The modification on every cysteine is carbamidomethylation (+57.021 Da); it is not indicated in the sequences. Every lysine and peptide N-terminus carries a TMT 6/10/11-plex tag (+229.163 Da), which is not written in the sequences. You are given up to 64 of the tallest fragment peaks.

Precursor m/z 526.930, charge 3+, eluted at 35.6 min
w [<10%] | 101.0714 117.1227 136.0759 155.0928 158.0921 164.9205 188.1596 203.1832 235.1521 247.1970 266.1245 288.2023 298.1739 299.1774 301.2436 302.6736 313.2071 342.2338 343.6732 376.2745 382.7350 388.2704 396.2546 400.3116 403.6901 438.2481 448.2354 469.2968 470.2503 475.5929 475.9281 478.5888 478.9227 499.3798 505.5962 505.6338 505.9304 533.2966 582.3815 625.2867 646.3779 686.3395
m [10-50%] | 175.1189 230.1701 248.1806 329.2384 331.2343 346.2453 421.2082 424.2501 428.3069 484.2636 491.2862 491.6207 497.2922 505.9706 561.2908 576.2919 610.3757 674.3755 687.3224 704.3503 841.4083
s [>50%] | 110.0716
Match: M[Oxidation]M[Oxidation]TLHQQCIR
Conf.: secure, 99%
Alternatives: none in contention
Monoisotopic mass: 1577.7679 Da
Intensity explained: 45%
Bond coverage: 7 of 9
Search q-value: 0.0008
Marked peaks: 110.0716 [imm H], 230.1701 [tag ion], 704.3503 [y5], 175.1189 [y1], 576.2919 [y4], 841.4083 [y6], 421.2082 [y6^2], 687.3224 [y5-NH3], 561.2908 [b3-CH4SO], 674.3755 [b4-CH4SO], 448.2354 [y3], 505.9304 [prec-CH4SO^3+i], 505.5962 [prec-CH4SO^3], 158.0921 [y1-NH3], 288.2023 [y2], 625.2867 [b3], 101.0714 [imm Q]

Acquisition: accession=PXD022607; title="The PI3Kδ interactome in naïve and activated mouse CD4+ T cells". Species of origin: Mus musculus. Digest: trypsin. The fragmentation method was HCD, and the measurements were made on Q Exactive Plus.